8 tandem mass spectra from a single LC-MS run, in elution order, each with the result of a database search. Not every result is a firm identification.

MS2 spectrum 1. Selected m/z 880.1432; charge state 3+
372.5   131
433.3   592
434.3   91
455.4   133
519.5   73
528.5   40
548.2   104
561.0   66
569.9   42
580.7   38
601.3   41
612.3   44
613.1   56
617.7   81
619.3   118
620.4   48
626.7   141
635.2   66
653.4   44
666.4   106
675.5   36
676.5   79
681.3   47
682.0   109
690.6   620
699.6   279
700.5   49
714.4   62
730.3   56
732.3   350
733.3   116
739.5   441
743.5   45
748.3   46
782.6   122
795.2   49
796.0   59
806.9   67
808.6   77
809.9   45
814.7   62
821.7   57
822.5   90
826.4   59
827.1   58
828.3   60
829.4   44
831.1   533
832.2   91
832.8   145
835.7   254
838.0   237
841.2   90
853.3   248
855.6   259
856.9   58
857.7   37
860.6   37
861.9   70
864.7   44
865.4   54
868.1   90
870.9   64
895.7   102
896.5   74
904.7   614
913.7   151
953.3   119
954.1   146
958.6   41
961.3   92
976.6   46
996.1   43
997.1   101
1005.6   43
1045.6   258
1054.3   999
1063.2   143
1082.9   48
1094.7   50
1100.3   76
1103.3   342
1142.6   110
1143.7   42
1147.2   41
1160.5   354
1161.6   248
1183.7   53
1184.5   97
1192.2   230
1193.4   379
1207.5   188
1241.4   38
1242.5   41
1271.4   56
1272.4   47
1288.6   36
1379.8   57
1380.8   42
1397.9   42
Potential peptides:
1) [TMT6plex]-RK[TMT6plex]PS[Phospho]QTLQPSEDLADGK[TMT6plex] picked at isotope +1 - medium, 80%
2) [TMT6plex]-RK[TMT6plex]PSQT[Phospho]LQPSEDLADGK[TMT6plex] picked at isotope +1 - very low, 15%
Labelled peaks for the leading candidate: 433.3 (y2) | 548.2 (y3) | 619.3 (y4) | 732.3 (y5) | 976.6 (y7) | 1160.5 (y9) | 580.7 (y9(2+)) | 1288.6 (y10) | 743.5 (b2) | 372.5 (b2(2+)) | 739.5 (b8(2+)) | 831.1 (b10(2+)) | 895.7 (b11(2+)) | 953.3 (b12(2+)) | 1045.6 (b14(2+)) | 1103.3 (b15(2+)) | 601.3 (y4-18) | 714.4 (y5-18) | 455.4 (b4-98(2+)) | 519.5 (b5-98(2+)) | 569.9 (b6-98(2+)) | 1379.8 (b8-98) | 690.6 (b8-98(2+)) | 782.6 (b10-98(2+)) | 904.7 (b12-98(2+)) | 961.3 (b13-98(2+)) | 1054.3 (b15-98(2+)) | 822.5 (b3-18 or b10-18(2+)) | 434.3 (y2 13C) | 620.4 (y4 13C) | 733.3 (y5 13C) | 1161.6 (y9 13C) | 1380.8 (b8-98 13C)

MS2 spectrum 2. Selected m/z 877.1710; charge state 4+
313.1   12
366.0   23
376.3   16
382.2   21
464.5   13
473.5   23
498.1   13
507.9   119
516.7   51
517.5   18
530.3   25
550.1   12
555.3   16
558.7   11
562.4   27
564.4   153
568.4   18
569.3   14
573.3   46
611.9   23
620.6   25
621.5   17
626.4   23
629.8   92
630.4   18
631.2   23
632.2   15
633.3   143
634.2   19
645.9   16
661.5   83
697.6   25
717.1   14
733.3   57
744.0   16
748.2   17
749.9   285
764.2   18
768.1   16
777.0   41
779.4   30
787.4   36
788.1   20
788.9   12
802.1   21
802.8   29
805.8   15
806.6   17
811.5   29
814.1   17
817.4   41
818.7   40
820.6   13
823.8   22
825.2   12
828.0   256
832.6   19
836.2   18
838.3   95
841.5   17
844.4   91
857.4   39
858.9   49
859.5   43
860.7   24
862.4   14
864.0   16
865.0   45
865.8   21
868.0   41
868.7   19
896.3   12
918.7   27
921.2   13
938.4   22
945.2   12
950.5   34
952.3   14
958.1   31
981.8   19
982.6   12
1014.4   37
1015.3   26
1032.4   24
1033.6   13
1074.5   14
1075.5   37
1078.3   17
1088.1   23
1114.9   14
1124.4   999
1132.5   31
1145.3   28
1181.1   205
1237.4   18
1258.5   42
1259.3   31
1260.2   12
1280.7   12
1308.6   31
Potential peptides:
1) [TMT6plex]-M[Oxidation]GQAPSQSLLPPAQDQPRSPVPSAFS[Phospho]DQSR picked at isotope +1 - very low, 25%
2) [TMT6plex]-M[Oxidation]GQAPSQSLLPPAQDQPRS[Phospho]PVPSAFSDQSR picked at isotope +1 - very low, 20%
3) [TMT6plex]-M[Oxidation]GQAPSQSLLPPAQDQPRSPVPSAFSDQS[Phospho]R picked at isotope +1 - very low, 20%
4) [TMT6plex]-M[Oxidation]GQAPSQSLLPPAQDQPRSPVPS[Phospho]AFSDQSR picked at isotope +1 - very low, 15%
Labelled peaks for the leading candidate: 661.5 (y17(3+)) | 1124.4 (y20(2+)) | 749.9 (y20(3+)) | 562.4 (b3) | 633.3 (b4) | 817.4 (b6) | 1032.4 (b8) | 1258.5 (b10) | 629.8 (b10(2+)) | 1014.4 (b8-18) | 634.2 (b4 13C) | 1015.3 (b8-18 13C) | 1259.3 (b10 13C)

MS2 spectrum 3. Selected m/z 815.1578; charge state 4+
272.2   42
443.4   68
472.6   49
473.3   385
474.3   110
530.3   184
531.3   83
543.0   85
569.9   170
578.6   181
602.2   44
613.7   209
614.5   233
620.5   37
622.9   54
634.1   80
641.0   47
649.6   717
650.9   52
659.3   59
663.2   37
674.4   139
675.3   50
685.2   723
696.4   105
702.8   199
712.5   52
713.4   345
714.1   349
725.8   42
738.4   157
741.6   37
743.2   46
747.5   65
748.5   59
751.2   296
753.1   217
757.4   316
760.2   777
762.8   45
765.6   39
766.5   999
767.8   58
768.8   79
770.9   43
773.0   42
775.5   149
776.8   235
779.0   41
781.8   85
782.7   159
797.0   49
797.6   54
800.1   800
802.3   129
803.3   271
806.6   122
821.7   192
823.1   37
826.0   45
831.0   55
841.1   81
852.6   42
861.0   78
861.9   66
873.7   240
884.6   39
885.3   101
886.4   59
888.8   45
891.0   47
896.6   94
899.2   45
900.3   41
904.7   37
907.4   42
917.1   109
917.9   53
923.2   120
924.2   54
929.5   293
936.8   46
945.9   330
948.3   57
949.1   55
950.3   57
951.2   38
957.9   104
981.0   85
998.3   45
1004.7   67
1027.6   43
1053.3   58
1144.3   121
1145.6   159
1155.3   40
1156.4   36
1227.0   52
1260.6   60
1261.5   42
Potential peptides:
1) [TMT6plex]-LLSMPGAQGAAAAGSEPPPATT[Phospho]SPEGQ[Deamidated]PK[TMT6plex] - low, 45%
Labelled peaks: 473.3 (y2) | 659.3 (y4) | 885.3 (y6) | 873.7 (y14(2+)) | 917.1 (y15(2+)) | 945.9 (y16(2+)) | 981.0 (y17(2+)) | 674.4 (b4) | 1027.6 (b8) | 649.6 (b12(2+)) | 713.4 (b14(2+)) | 821.7 (b16(2+)) | 896.6 (y16-98(2+)) | 760.2 (y13-98(2+) or y12(2+)) | 474.3 (y2 13C) | 675.3 (b4 13C) | 886.4 (y6 13C)

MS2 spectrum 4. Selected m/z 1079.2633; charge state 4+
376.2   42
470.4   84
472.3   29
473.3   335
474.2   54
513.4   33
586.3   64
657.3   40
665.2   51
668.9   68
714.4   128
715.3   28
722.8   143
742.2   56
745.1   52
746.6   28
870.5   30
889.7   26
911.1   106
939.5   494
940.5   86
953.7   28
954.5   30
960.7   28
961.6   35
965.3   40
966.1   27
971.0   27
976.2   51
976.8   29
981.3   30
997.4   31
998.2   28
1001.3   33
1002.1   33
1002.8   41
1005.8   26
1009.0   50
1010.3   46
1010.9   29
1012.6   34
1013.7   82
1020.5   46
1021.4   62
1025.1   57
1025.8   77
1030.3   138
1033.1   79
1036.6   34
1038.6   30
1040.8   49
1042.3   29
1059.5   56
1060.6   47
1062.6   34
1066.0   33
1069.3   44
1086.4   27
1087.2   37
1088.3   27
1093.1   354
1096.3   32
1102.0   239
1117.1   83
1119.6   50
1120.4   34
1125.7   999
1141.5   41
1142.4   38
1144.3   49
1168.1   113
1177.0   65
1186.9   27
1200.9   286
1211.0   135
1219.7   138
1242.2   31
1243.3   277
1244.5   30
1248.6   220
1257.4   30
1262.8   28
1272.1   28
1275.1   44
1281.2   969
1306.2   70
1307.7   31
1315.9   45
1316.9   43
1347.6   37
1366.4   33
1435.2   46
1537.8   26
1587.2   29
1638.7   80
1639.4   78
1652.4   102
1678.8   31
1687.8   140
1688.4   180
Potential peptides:
1) [TMT6plex]-APDTNK[TMT6plex]EDDSK[TMT6plex]DNDSES[Phospho]DYMFMAPGAGAIPK[TMT6plex] picked at isotope +1 - low, 55%
2) [TMT6plex]-APDTNK[TMT6plex]EDDSK[TMT6plex]DNDS[Phospho]ESDYMFMAPGAGAIPK[TMT6plex] picked at isotope +1 - very low, 35%
Labelled peaks for the leading candidate: 376.2 (y1) | 473.3 (y2) | 586.3 (y3) | 657.3 (y4) | 714.4 (y5) | 939.5 (y8) | 470.4 (y8(2+)) | 1141.5 (y10) | 997.4 (y16(2+)) | 1435.2 (y22(2+)) | 722.8 (b9(2+)) | 1117.1 (b14(2+)) | 911.1 (b18(3+)) | 1652.4 (b22(2+)) | 1102.0 (b22(3+)) | 1687.8 (b23(2+)) | 1125.7 (b23(3+)) | 1200.9 (b26(3+)) | 1219.7 (b27(3+)) | 1243.3 (b28(3+)) | 1281.2 (b29(3+)) | 1537.8 (b21-98(2+)) | 1638.7 (b23-98(2+)) | 1093.1 (b23-98(3+)) | 1168.1 (b26-98(3+)) | 474.2 (y2 13C) | 715.3 (y5 13C) | 940.5 (y8 13C)

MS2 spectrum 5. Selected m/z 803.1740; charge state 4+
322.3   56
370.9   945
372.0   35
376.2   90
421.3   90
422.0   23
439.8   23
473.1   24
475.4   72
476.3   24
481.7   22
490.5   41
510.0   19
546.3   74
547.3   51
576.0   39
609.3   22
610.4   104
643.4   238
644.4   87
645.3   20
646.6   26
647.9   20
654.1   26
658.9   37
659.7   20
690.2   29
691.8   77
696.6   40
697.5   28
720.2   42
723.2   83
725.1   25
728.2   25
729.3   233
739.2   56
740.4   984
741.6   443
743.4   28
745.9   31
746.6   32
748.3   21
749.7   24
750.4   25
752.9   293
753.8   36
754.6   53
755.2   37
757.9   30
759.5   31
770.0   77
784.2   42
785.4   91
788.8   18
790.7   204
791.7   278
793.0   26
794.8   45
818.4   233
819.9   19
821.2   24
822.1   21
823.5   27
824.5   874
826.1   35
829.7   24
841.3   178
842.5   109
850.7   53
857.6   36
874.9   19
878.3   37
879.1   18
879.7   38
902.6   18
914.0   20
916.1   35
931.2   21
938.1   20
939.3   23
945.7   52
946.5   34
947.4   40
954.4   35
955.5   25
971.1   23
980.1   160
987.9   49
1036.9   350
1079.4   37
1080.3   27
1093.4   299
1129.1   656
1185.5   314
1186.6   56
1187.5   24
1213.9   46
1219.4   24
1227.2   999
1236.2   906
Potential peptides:
1) [TMT6plex]-HIELGVTGGGS[Phospho]PEN[Deamidated]GDGALLAITPPAVK[TMT6plex] - fairly high, 90%
Labelled peaks: 376.2 (y1) | 475.4 (y2) | 546.3 (y3) | 643.4 (y4) | 740.4 (y5) | 370.9 (y5(2+)) | 841.3 (y6) | 421.3 (y6(2+)) | 609.3 (b3) | 878.3 (b6) | 980.1 (b18(2+)) | 1036.9 (b19(2+)) | 1185.5 (b22(2+)) | 610.4 (b11-98(2+)) | 931.2 (b18-98(2+)) | 723.2 (b13-98(2+) or y5-17) | 1093.4 (b20(2+) or b9) | 476.3 (y2 13C) | 644.4 (y4 13C) | 741.6 (y5 13C) | 842.5 (y6 13C)

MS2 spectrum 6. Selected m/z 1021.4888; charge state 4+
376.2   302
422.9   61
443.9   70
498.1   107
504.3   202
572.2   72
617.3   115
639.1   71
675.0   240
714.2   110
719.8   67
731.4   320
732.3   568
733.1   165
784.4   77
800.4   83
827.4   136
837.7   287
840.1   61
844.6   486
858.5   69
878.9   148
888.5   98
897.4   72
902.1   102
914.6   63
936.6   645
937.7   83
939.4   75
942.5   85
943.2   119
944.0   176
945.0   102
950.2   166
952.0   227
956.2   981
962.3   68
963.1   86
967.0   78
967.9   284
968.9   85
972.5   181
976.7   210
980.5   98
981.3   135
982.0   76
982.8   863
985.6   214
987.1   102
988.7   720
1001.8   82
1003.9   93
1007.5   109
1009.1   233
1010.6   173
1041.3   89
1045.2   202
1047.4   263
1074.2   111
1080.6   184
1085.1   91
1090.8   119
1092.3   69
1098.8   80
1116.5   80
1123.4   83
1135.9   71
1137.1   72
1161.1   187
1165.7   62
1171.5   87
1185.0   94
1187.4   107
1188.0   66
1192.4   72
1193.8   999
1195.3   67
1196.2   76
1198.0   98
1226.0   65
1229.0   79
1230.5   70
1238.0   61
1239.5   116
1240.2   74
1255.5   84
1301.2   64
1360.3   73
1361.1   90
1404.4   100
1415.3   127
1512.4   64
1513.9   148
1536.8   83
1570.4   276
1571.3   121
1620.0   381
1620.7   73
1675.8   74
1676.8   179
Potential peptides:
1) [TMT6plex]-K[TMT6plex]SPDLGEYDPLTQADS[Phospho]DES[Phospho]EDDLVLNLQK[TMT6plex] picked at isotope +1 - medium, 70%
2) [TMT6plex]-K[TMT6plex]SPDLGEYDPLT[Phospho]QADSDES[Phospho]EDDLVLNLQK[TMT6plex] picked at isotope +1 - very low, 15%
3) [TMT6plex]-K[TMT6plex]SPDLGEYDPLT[Phospho]QADS[Phospho]DESEDDLVLNLQK[TMT6plex] picked at isotope +1 - very low, 10%
Labelled peaks for the leading candidate: 376.2 (y1) | 504.3 (y2) | 731.4 (y4) | 844.6 (y5) | 422.9 (y5(2+)) | 1090.8 (y16(2+)) | 443.9 (b4(2+)) | 675.0 (b8(2+)) | 732.3 (b9(2+)) | 837.7 (b11(2+)) | 952.0 (b13(2+)) | 1045.2 (b15(2+)) | 1570.4 (b23(2+)) | 1620.0 (b24(2+)) | 988.7 (y14-18(2+)) | 1196.2 (y18-18(2+)) | 1301.2 (y20-18(2+)) | 1137.1 (b17-98(2+)) | 1513.9 (y23(2+) or b22(2+))

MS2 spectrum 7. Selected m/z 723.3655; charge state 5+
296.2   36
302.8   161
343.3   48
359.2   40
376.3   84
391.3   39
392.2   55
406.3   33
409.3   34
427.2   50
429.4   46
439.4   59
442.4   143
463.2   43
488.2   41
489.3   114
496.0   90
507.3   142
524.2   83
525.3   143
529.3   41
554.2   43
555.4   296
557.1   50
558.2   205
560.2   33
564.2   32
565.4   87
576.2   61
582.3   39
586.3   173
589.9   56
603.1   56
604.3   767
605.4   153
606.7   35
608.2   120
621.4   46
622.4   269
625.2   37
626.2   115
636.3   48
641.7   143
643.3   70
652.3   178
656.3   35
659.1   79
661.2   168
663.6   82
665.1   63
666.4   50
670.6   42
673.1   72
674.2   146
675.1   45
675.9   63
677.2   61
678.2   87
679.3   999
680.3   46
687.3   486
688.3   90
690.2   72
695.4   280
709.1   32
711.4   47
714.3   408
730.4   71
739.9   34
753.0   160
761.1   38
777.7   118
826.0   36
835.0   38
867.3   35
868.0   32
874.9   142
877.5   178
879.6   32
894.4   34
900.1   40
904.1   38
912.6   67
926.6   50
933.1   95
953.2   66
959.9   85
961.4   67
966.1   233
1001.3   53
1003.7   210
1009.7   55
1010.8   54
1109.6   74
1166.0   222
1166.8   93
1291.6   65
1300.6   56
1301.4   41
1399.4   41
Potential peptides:
1) [TMT6plex]-AQPFGFIDS[Phospho]DTDAEEERIPATPVVIPMK[TMT6plex] picked at isotope +1 - low, 55%
2) [TMT6plex]-AQPFGFIDSDT[Phospho]DAEEERIPATPVVIPMK[TMT6plex] picked at isotope +1 - very low, 25%
3) [TMT6plex]-AQPFGFIDSDTDAEEERIPAT[Phospho]PVVIPMK[TMT6plex] picked at isotope +1 - very low, 15%
Labelled peaks for the leading candidate: 376.3 (y1) | 507.3 (y2) | 604.3 (y3) | 302.8 (y3(2+)) | 641.7 (y10(2+)) | 874.9 (y21(3+)) | 429.4 (b2) | 730.4 (b5) | 877.5 (b6) | 496.0 (b7(2+)) | 1109.6 (b17(2+)) | 489.3 (y2-18) | 586.3 (y3-18) | 656.3 (b4-17) | 1399.4 (b24-98(2+)) | 1166.0 (b18(2+) or b19-98(2+)) | 605.4 (y3 13C)

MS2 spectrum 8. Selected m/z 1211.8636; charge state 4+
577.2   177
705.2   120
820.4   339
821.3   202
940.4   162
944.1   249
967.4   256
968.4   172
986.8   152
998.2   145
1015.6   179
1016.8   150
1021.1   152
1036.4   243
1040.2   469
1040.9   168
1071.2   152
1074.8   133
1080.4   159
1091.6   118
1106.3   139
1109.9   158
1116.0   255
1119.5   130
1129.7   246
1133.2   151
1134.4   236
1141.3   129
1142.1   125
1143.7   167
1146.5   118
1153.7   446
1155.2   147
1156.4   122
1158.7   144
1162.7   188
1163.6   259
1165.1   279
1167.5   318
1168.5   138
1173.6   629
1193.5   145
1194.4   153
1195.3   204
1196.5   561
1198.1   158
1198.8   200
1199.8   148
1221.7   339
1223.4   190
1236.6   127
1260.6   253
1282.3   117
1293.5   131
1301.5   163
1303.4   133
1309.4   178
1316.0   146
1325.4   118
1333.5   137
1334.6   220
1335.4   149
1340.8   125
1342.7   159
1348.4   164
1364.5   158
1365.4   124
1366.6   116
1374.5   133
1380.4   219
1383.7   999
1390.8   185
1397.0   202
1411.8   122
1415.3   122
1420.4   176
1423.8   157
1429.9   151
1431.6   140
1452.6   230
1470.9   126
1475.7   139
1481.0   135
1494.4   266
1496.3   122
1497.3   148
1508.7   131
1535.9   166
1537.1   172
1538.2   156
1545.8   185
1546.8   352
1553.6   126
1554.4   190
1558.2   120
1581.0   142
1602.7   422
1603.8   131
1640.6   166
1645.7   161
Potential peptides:
1) [TMT6plex]-EQLSAQELMESGLQIQK[TMT6plex]S[Phospho]PEPEVLSTQEDLFDQSNK[TMT6plex] picked at isotope +1 - medium, 75%
2) [TMT6plex]-EQLSAQ[Deamidated]ELMESGLQIQK[TMT6plex]S[Phospho]PEPEVLSTQEDLFDQSNK[TMT6plex] - very low, 5%
Labelled peaks for the leading candidate: 577.2 (y3) | 705.2 (y4) | 820.4 (y5) | 967.4 (y6) | 1080.4 (y7) | 1452.6 (y10) | 1553.6 (y11) | 1640.6 (y12) | 1040.2 (y16(2+)) | 1236.6 (y19(2+)) | 1535.9 (y22(2+)) | 1015.6 (b7) | 1475.7 (b11) | 1383.7 (b20(2+)) | 1431.6 (b21(2+)) | 1496.3 (b22(2+)) | 1545.8 (b23(2+)) | 1602.7 (b24(2+)) | 1645.7 (b13 or b25(2+)) | 821.3 (y5 13C) | 968.4 (y6 13C)

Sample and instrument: Sample origin: Homo sapiens. The sample: strain: HEK293T; material: cells; extract: phosphopeptide enrichment (Fe-NTA); fraction: 6. Cleavage enzyme: trypsin. Acquisition: CID on Orbitrap Fusion Lumos. MS2 resolution: low (0.5 m/z tolerance).